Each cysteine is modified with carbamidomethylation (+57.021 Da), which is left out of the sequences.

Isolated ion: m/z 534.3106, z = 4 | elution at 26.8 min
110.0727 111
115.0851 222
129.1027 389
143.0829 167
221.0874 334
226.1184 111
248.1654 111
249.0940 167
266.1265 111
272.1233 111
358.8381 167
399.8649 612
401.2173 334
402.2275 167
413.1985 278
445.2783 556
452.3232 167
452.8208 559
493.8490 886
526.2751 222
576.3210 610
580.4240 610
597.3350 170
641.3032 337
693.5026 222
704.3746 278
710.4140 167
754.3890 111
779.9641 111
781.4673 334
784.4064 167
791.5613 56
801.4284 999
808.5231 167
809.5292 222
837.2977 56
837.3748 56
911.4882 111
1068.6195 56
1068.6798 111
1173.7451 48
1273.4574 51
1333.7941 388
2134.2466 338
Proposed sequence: HQFLDLKKPLLPQMLNAK (very high)
Formula: C99H164N26O24S
Monoisotopic mass: 2133.2133 Da
Backbone bonds with an ion: 9 of 17
Precursor neutral mass: 2133.213 Da
Matched peaks:
110.0727 111 imm. H
115.0851 222 ?
129.1027 389 y1-H2O+
143.0829 167 ?
221.0874 334 ?
226.1184 111 int(PQ)
248.1654 111 ?
249.0940 167 b2-NH3+
266.1265 111 b2+
272.1233 111 ?
358.8381 167 ?
399.8649 612 ?
401.2173 334 y7++
402.2275 167 ?
413.1985 278 b3+
445.2783 556 y4+
452.3232 167 int(KPLL)
452.8208 559 ?
493.8490 886 ?
526.2751 222 b4+
576.3210 610 y5+
580.4240 610 ?
597.3350 170 ?
641.3032 337 b5+
693.5026 222 ?
704.3746 278 y6+
710.4140 167 ?
754.3890 111 b6+
779.9641 111 b13++
781.4673 334 ?
784.4064 167 y7-NH3+
791.5613 56 ?
801.4284 999 y7+
808.5231 167 ?
809.5292 222 ?
837.2977 56 ?
837.3748 56 ?
911.4882 111 ?
1068.6195 56 ?
1068.6798 111 ?
1173.7451 48 ?
1273.4574 51 ?
1333.7941 388 b11+
2134.2466 338 ?

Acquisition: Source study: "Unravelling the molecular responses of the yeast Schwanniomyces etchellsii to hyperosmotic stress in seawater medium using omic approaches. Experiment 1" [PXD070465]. Conditions of this sample: organism: Schwanniomyces etchellsii; strain: CECT 11406; material: yeast cells. The proteins were cleaved with trypsin. MS used: TripleTOF 6600+.